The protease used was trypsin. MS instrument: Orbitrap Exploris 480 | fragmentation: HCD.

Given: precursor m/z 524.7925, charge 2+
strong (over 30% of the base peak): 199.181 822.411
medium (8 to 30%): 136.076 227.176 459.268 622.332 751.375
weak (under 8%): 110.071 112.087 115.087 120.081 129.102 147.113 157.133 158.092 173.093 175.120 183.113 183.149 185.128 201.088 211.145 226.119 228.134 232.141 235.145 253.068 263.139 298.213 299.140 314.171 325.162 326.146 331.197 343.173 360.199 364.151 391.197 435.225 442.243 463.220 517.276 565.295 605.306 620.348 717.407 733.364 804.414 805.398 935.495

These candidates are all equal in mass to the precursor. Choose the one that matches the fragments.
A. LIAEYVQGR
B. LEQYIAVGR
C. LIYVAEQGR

Chosen: A (LIAEYVQGR). Matched b and y ions by option: 10 for A, 3 for B and 6 for C.

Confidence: near certain
Peak labels: y7 (822.411), a2 (199.181), y5 (622.332), b2 (227.176), y6 (751.375), y4 (459.268), imm Y (136.076), y8 (935.495), y3 (360.199), y1 (175.120), internal AE (201.088), internal AEY (364.151), y2 (232.141), b3 (298.213), y3-NH3 (343.173), internal AE-CO (173.093), internal IA (185.128), internal IA-CO (157.133), y6-H2O (733.364), internal AEYV (463.220), y1-NH3 (158.092), internal IAE (314.171), internal YV-CO (235.145), y5-NH3 (605.306), imm R-NH3 (112.087), internal YVQ (391.197), internal YV (263.139), internal VQ (228.134), y4-NH3 (442.243)